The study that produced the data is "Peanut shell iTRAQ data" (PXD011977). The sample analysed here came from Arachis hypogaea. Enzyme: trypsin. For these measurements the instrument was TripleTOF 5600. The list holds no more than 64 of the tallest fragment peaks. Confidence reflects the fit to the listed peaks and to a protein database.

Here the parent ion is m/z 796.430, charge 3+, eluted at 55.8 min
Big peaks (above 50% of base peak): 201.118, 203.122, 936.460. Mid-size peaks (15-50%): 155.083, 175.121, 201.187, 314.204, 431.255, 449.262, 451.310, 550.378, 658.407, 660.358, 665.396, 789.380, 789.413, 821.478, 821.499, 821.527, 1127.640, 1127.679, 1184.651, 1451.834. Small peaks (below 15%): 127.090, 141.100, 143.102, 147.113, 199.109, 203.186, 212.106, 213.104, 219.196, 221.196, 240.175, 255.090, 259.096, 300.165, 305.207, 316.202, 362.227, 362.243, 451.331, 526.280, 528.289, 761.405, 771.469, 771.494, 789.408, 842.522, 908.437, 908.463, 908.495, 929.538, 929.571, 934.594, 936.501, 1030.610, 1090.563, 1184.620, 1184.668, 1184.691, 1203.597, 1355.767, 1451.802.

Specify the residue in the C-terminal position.
Arginine [R].

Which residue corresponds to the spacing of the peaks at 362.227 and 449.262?
Between the peaks lies a gap of 87.035, matching serine (S), for which the residue mass is 87.032.

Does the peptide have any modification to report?
Yes, it bears an iTRAQ 8-plex tag on the N-terminus.

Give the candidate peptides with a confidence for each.
(itraq8)-GSPNEFPGIGPTSALLWLAR
Estimated confidence: 99%
Competing matches: none close

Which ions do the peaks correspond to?
936.460 -> b6, 449.262 -> b2, 1127.640 -> y10, 660.358 -> b4, 175.121 -> y1, 658.407 -> y5, 431.255 -> b2-18, 1451.834 -> y14, 362.227 -> b1, 771.494 -> y6, 761.405 -> a5, 1090.563 -> b8, 528.289 -> y4-17, 1184.668 -> y11, 789.408 -> b5, 1030.610 -> y9, 842.522 -> y7, 929.571 -> y8

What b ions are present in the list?
b1, b2, b4, b5, b6 and b8.

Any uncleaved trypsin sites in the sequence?
Zero missed sites.